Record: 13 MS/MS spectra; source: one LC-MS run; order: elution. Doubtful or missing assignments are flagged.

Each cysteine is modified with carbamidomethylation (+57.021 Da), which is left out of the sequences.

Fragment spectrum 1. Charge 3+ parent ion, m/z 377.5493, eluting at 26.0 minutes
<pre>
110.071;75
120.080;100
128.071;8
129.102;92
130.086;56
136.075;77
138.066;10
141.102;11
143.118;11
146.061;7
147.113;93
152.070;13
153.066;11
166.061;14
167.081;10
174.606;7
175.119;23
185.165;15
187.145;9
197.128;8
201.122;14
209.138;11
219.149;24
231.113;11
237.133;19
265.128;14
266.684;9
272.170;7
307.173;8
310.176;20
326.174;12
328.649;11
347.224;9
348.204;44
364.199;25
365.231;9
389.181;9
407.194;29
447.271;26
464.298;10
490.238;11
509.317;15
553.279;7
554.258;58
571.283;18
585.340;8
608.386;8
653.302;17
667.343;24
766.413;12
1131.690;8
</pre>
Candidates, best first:
- KVHVIFN(-nh3)YK (favoured)
Observed mass: 1129.626 Da
Ion assignments: imm. H 110.071; imm. F 120.080; y1-H2O+ 129.102; y1-NH3+ 130.086; imm. Y 136.075; y1+ 147.113; b3-NH3++ 174.606; int(VH-CO) 209.138; int(VH) 237.133; y2+ 310.176; b3-H2O+ 347.224; b3-NH3+ 348.204; b3+ 365.231; y3-H2O+ 389.181; y3+ 407.194; b4-NH3+ 447.271; b4+ 464.298; y4+ 554.258; y5+ 667.343; y6+ 766.413

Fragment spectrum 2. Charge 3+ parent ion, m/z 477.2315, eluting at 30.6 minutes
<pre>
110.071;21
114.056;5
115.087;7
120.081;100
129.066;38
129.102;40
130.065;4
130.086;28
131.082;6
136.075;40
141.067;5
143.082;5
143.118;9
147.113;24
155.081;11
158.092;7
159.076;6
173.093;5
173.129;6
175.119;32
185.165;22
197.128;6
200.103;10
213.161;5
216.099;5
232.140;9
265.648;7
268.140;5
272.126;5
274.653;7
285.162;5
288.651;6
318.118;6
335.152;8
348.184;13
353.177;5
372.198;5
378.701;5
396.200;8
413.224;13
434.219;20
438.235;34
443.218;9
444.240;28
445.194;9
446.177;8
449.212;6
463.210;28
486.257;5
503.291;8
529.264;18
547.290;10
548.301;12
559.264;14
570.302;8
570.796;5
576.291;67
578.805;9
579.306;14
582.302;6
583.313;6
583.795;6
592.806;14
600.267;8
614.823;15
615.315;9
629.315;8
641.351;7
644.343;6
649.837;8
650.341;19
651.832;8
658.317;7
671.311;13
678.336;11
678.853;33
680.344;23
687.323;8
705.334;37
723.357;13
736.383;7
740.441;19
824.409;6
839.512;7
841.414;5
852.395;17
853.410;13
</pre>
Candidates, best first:
- QRQYFELQCR isolated at M+2 (probable)
Share of listed intensity explained: 36%
Bond coverage: 8 of 9
Observed mass: 1428.673 Da (M+2 peak)
Residues whose order the peaks leave open: Q1-R2
Ion assignments: imm. F 120.081; imm. Y 136.075; y1-NH3+ 158.092; y1+ 175.119; b2-NH3+ 268.140; b2+ 285.162; b4++ 288.651; y2-NH3+ 318.118; y2+ 335.152; y5++ 353.177; b3-NH3+ 396.200; b3+ 413.224; y3-NH3+ 446.177; y3+ 463.210; b4-NH3+ 559.264; b4+ 576.291; y5-H2O+ 687.323; y5+ 705.334; b5+ 723.357; a6+ 824.409; b6+ 852.395

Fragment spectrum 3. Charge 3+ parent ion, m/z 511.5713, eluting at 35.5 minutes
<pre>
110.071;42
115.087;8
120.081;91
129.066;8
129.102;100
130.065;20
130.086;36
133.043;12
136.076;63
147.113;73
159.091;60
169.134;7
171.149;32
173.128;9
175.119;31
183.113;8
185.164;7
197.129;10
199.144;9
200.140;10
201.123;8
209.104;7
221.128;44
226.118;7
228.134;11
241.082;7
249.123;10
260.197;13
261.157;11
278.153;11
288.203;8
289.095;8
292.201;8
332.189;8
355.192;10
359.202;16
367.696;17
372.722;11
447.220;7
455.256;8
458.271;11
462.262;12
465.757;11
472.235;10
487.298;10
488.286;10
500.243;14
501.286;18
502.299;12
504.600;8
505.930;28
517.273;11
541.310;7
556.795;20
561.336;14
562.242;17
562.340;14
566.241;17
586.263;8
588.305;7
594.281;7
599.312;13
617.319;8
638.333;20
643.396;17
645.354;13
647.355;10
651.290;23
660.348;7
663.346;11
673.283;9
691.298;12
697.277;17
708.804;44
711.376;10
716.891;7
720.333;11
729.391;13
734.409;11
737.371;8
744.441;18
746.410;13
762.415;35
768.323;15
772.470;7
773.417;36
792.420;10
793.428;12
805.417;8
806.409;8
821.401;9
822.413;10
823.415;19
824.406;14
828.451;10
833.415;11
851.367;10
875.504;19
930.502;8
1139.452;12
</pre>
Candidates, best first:
- LDDRVYAMCQMK isolated at M+3 (secure)
Share of listed intensity explained: 28%
Bond coverage: 9 of 11
Observed mass: 1531.692 Da (M+3 peak)
Residues whose order the peaks leave open: D3-R4, C9-Q10
Ion assignments: y1-H2O+ 129.102; y1-NH3+ 130.086; imm. C(cam) 133.043; imm. Y 136.076; y1+ 147.113; a2+ 201.123; y2+ 278.153; b4+ 500.243; y4+ 566.241; b5+ 599.312; y10++ 651.290; y5+ 697.277; y11++ 708.804; y6+ 768.323; a7+ 805.417; b7+ 833.415

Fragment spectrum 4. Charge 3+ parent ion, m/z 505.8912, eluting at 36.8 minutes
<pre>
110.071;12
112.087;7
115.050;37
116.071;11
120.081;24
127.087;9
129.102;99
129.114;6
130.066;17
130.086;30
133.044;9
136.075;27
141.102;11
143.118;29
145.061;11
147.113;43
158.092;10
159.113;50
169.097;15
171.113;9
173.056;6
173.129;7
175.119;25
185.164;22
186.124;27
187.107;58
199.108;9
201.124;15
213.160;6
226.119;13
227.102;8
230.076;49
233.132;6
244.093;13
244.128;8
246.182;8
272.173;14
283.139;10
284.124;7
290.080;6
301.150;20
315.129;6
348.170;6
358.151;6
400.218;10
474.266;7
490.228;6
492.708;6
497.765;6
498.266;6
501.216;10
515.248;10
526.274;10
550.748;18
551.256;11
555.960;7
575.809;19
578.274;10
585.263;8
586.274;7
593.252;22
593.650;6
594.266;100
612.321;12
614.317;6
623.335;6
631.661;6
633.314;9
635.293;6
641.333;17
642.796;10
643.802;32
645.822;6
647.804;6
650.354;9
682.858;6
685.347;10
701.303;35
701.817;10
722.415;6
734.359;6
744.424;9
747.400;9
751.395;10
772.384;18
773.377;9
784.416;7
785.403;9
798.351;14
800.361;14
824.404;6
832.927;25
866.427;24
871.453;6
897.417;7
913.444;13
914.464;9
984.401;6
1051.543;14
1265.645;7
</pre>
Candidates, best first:
- GGDVSVCEW(diox)YRR (favoured)
Observed mass: 1514.652 Da
Ion assignments: imm. R-NH3 112.087; b2+ 115.050; imm. R 129.114; imm. C(cam) 133.044; imm. Y 136.075; y1-NH3+ 158.092; y1+ 175.119; b3+ 230.076; y4-NH3++ 348.170; y6-NH3++ 492.708; y6++ 501.216; b6+ 515.248; y7++ 550.748; y8-H2O++ 585.263; y8++ 594.266; y9-NH3++ 635.293; y9++ 643.802; y10++ 701.303; y6-NH3+ 984.401

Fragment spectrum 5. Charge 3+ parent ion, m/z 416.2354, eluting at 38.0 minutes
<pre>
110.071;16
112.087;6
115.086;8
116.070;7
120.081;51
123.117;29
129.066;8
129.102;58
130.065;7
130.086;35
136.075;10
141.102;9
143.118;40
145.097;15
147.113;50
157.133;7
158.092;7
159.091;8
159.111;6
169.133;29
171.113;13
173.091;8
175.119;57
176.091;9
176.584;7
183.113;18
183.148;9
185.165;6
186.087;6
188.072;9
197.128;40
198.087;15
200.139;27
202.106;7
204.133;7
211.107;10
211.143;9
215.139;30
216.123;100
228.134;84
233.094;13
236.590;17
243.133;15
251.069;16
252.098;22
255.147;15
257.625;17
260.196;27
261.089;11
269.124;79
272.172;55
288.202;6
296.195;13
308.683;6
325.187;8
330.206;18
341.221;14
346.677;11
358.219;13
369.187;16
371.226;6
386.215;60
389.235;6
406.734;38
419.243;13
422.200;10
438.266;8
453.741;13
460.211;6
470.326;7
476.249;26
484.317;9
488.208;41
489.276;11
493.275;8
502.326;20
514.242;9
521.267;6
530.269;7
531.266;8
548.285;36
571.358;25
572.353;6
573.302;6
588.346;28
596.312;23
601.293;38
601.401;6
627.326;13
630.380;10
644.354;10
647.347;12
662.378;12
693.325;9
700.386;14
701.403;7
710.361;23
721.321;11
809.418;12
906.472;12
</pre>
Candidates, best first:
- LNIPVNQ(-nh3)VNPR (uncertain)
- LNIPVN(-nh3)QVNPR (outside chance)
Observed mass: 1245.684 Da
Ion assignments under the best match: imm. R-NH3 112.087; y1-NH3+ 158.092; y1+ 175.119; a2+ 200.139; b2-NH3+ 211.107; b2+ 228.134; y2-NH3+ 255.147; y2+ 272.172; int(NIP) 325.187; b3+ 341.221; y3-NH3+ 369.187; y3+ 386.215; int(PVNQ(-nh3)) 422.200; b4+ 438.266; y8++ 453.741; y5+ 596.312; y6-NH3+ 693.325; y6+ 710.361; y7+ 809.418; y8+ 906.472

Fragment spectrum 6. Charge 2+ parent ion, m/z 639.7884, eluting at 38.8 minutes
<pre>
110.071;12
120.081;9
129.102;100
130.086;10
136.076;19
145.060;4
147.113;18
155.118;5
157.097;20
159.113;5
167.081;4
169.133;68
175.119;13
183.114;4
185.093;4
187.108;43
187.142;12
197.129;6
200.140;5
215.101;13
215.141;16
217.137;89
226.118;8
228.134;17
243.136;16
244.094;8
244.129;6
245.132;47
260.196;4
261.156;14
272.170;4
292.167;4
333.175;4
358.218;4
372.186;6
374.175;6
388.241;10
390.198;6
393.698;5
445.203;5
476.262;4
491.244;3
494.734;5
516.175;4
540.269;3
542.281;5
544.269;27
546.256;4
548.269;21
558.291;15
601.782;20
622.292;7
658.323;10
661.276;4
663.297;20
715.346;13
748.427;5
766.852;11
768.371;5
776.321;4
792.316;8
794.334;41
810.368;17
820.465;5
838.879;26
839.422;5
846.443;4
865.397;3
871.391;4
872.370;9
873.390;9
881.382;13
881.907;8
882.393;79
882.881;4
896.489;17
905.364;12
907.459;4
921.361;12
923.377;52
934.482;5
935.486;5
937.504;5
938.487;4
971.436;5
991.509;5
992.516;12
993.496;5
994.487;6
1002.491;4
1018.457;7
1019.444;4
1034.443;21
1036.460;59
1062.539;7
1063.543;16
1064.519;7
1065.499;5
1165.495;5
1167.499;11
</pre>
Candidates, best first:
- LMIE(-h2o)M(ox)DGTENK (probable)
Share of listed intensity explained: 29%
Bond coverage: 9 of 10
Observed mass: 1277.562 Da
Residues whose order the peaks leave open: E4-M5
Ion assignments: y1-H2O+ 129.102; y1-NH3+ 130.086; y1+ 147.113; a2+ 217.137; y2-NH3+ 244.129; b2+ 245.132; y2+ 261.156; b3+ 358.218; y3-H2O+ 372.186; y3+ 390.198; y4+ 491.244; y5+ 548.269; y6+ 663.297; y7-H2O+ 792.316; y8+ 921.361; y9+ 1034.443; y10+ 1165.495

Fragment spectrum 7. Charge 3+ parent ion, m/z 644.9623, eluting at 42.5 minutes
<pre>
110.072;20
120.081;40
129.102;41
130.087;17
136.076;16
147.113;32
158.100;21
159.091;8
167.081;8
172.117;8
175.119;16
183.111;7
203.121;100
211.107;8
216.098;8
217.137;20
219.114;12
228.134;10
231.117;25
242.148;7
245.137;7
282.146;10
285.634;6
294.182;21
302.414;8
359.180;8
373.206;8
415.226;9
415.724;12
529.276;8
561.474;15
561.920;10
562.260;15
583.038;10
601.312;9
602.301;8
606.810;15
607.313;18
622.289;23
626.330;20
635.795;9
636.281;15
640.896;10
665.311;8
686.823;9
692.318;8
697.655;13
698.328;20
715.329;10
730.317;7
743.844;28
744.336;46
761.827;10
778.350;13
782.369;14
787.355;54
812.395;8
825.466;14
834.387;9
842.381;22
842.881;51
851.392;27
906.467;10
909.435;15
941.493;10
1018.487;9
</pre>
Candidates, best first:
- MVQSGGCSANDFREVFK isolated at M+1 (secure)
Share of listed intensity explained: 50%
Bond coverage: 9 of 16
Observed mass: 1931.865 Da (M+1 peak)
Residues whose order the peaks leave open: M1-V2, S8-D11, F12-V15
Ion assignments: imm. F 120.081; y1-H2O+ 129.102; y1-NH3+ 130.087; y1+ 147.113; a2+ 203.121; int(QS) 216.098; int(VQ) 228.134; b2+ 231.117; y2+ 294.182; b3+ 359.180; y10++ 606.810; y10++ isotope 607.313; y11++ 686.823; y12++ 715.329; y13++ 743.844; y14-H2O++ 778.350; y14++ 787.355; y6+ 825.466; y15-H2O++ 842.381; y15-NH3++ 842.881; y15++ 851.392

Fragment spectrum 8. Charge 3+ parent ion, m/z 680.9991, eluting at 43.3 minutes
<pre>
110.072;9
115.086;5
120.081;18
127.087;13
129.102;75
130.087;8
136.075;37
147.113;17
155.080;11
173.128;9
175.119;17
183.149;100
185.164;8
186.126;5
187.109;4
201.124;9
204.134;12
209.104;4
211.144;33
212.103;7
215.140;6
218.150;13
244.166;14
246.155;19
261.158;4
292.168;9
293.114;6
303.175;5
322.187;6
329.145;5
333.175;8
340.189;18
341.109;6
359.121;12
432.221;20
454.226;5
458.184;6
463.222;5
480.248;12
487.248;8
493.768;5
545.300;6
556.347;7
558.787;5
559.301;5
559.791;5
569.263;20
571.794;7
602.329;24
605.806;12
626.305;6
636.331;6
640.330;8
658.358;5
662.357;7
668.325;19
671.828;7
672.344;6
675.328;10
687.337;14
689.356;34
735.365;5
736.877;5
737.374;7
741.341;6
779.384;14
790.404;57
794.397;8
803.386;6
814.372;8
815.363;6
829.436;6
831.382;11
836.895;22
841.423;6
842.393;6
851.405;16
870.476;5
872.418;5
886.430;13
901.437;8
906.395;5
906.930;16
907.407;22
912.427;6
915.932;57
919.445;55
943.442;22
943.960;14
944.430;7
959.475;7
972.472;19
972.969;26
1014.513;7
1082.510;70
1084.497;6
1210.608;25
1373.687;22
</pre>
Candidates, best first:
- PIENDVYKYETSGIGEAR (secure)
Share of listed intensity explained: 64%
Bond coverage: 16 of 17
Observed mass: 2039.975 Da
Residues whose order the peaks leave open: G15-E16
Ion assignments: imm. Y 136.075; y1+ 175.119; a2+ 183.149; b2+ 211.144; y2+ 246.155; int(YK) 292.168; int(YE) 293.114; int(NDV) 329.145; b3+ 340.189; int(END-H2O) 341.109; int(END) 359.121; y4+ 432.221; b4+ 454.226; b8++ 480.248; y5+ 545.300; b5+ 569.263; y6+ 602.329; y11++ 605.806; b10++ 626.305; a6+ 640.330; b6+ 668.325; y7-NH3+ 672.344; prec-NH3+++ 675.328; y12++ 687.337; y7+ 689.356; y13++ 736.877; y13++ isotope 737.374; y8+ 790.404; y14++ 794.397; b7-NH3+ 814.372; b7+ 831.382; y15-H2O++ 842.393; y15++ 851.405; y9-H2O+ 901.437; y16-H2O++ 906.930; y16-NH3++ 907.407; y16++ 915.932; y9+ 919.445; b8+ 959.475; y17++ 972.472; y17++ isotope 972.969; y10+ 1082.510; y11+ 1210.608; y12+ 1373.687

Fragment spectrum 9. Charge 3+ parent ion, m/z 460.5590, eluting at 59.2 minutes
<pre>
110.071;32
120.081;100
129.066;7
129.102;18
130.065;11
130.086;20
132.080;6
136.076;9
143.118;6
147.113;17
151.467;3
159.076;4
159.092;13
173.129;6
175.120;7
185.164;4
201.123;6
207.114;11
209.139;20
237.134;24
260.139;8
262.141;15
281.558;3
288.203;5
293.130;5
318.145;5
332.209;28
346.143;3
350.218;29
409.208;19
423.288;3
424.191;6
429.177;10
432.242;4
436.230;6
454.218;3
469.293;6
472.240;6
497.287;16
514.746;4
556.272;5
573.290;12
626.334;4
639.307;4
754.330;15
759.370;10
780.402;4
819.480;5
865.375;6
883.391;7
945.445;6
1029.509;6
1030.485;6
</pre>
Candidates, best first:
- HVLFEDT(-h2o)FFDK (probable)
- HVLFED(-h2o)TFFDK (outside chance)
Share of listed intensity explained: 64%
Bond coverage: 9 of 10
Observed mass: 1378.655 Da
Residues whose order the peaks leave open: H1-V2
Ion assignments under the best match: imm. H 110.071; imm. F 120.081; y1-H2O+ 129.102; y1-NH3+ 130.086; y1+ 147.113; a2+ 209.139; b2+ 237.134; y2+ 262.141; b3-H2O+ 332.209; b3+ 350.218; y3+ 409.208; a4+ 469.293; b4+ 497.287; y4+ 556.272; b5+ 626.334; y5+ 639.307; y6+ 754.330; y7-H2O+ 865.375; y7+ 883.391

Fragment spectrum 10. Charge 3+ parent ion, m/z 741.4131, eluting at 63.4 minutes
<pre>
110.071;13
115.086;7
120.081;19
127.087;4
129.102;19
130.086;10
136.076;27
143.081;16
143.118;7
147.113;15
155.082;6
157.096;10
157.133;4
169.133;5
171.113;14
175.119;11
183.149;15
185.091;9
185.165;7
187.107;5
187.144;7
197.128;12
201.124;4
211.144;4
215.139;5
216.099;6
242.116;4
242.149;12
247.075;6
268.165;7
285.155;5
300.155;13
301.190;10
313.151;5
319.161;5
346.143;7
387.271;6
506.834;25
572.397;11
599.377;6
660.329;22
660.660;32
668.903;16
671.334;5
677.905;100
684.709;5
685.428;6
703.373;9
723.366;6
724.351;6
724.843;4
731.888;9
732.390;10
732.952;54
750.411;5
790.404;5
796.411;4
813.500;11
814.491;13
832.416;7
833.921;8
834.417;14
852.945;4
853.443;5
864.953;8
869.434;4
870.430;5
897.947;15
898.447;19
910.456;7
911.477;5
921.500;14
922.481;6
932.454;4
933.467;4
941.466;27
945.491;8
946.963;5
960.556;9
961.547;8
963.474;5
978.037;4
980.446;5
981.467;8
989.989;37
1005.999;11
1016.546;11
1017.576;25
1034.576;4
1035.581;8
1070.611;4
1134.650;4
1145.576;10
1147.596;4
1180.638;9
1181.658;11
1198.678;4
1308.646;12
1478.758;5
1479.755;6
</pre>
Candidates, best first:
- IGPILDNSTLQS(fo)EVKPILEK (uncertain)
Observed mass: 2221.217 Da
Ion assignments: y1-H2O+ 129.102; y1-NH3+ 130.086; a2+ 143.118; y1+ 147.113; b2+ 171.113; b3+ 268.165; y5+ 599.377; y18+++ 684.709; y15++ 864.953; b9+ 911.477; y16++ 921.500; y17++ 978.037; y9+ 1070.611; y10+ 1198.678

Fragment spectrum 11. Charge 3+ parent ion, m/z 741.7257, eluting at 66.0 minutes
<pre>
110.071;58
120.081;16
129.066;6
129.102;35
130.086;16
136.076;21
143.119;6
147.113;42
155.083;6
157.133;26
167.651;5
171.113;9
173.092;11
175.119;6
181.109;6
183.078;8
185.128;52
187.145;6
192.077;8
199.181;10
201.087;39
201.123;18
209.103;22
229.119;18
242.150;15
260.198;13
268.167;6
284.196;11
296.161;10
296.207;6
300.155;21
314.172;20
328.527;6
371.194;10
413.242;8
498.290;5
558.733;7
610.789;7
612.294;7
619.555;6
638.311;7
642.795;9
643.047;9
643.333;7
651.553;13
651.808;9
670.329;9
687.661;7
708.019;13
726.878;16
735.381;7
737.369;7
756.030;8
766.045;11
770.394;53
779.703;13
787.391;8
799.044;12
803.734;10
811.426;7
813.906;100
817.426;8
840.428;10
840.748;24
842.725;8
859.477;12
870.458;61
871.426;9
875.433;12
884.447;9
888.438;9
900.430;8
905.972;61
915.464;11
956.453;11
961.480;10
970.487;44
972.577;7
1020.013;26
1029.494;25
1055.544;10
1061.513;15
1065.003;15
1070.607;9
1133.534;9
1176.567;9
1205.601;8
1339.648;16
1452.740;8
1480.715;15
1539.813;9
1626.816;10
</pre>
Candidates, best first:
- LAVEALSSLD(-h2o)GDLSGRYYALK (uncertain)
- LAVEALSSLDGD(-h2o)LSGRYYALK (uncertain)
- LAVEALSSLDGDLS(-h2o)GRYYALK (outside chance)
Observed mass: 2222.155 Da
Ion assignments under the best match: y1-H2O+ 129.102; y1-NH3+ 130.086; imm. Y 136.076; int(AV-CO) 143.119; y1+ 147.113; a2+ 157.133; int(AV) 171.113; int(EA-CO) 173.092; int(EA-H2O) 183.078; b2+ 185.128; int(EA) 201.087; int(LS) 201.123; int(VE) 229.119; y2+ 260.198; b3+ 284.196; int(EAL-H2O) 296.161; int(AVE) 300.155; int(EAL) 314.172; int(AVEA) 371.194; b4+ 413.242; y12++ 670.329; y13++ 726.878; y14++ 770.394; y15++ 813.906; y16++ 870.458; y17++ 905.972; y18-H2O++ 961.480; y18++ 970.487; y19++ 1020.013; y20++ 1055.544; y9+ 1070.607; y12+ 1339.648; y13+ 1452.740; y15+ 1626.816

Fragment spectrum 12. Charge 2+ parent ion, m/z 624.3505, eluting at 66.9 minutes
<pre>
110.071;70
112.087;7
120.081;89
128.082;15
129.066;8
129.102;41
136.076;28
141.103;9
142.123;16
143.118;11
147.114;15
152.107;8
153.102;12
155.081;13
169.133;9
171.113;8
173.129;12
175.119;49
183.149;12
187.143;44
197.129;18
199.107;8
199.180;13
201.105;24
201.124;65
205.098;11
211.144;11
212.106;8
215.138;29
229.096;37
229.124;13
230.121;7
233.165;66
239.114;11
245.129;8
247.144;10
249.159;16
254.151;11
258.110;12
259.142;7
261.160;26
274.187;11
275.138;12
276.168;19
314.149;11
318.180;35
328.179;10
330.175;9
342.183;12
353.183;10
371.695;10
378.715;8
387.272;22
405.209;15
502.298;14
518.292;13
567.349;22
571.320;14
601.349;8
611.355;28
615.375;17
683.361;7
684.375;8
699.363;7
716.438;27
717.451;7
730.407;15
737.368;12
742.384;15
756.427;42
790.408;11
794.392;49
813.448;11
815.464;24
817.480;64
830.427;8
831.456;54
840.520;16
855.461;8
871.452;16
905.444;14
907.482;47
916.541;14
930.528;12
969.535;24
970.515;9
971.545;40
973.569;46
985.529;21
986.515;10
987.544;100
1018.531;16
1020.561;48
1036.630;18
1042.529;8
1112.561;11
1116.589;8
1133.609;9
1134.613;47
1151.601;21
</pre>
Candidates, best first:
- ILRH(ox)GHISGNK (uncertain)
- ILRHGH(ox)ISGNK (outside chance)
Observed mass: 1246.686 Da
Ion assignments under the best match: imm. H 110.071; imm. R-NH3 112.087; y1-H2O+ 129.102; y1+ 147.114; a2+ 199.180; y2+ 261.160; y3+ 318.180; y6++ 328.179; y4+ 405.209; y5+ 518.292; b6+ 730.407; b8+ 930.528; b9-H2O+ 969.535; b9-NH3+ 970.515; b9+ 987.544; y10-H2O+ 1116.589; y10+ 1134.613

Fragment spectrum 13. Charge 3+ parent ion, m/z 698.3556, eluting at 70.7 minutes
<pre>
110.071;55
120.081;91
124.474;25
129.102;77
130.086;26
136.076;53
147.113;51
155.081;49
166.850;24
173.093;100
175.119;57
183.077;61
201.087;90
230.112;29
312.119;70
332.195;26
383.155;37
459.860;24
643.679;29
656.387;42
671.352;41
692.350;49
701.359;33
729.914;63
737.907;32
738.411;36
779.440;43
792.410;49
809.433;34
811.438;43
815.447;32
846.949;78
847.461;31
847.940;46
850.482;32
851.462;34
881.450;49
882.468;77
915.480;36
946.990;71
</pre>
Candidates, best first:
- EAEAAM(diox)FHRLLFEELVR (probable)
Share of listed intensity explained: 51%
Bond coverage: 7 of 16
Observed mass: 2092.045 Da
Residues whose order the peaks leave open: E1-A2, H8-V16
Ion assignments: imm. H 110.071; imm. F 120.081; a2+ 173.093; y1+ 175.119; b2-H2O+ 183.077; b2+ 201.087; b3-H2O+ 312.119; b4-H2O+ 383.155; y10++ 656.387; prec-H2O+++ 692.350; y11++ 729.914; y12++ 811.438; y13++ 846.949; y14++ 882.468; y15++ 946.990

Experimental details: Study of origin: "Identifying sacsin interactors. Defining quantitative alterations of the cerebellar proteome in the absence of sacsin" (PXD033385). Species listed for the study: Homo sapiens and Mus musculus. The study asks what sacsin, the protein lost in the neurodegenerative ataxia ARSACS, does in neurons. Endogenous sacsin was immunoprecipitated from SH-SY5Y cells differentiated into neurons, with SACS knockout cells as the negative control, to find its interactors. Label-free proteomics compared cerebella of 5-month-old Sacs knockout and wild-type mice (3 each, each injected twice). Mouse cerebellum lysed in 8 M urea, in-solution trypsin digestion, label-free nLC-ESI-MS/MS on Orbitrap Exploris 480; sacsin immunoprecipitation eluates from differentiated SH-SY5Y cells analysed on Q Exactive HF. The sample: strain: C57BL/6; material: cerebellum; genotype: wild type; extract: whole tissue lysate (8 M urea); method: Orbitrap Exploris 480. The protein sample was treated with trypsin for digestion. The fragmentation method was HCD.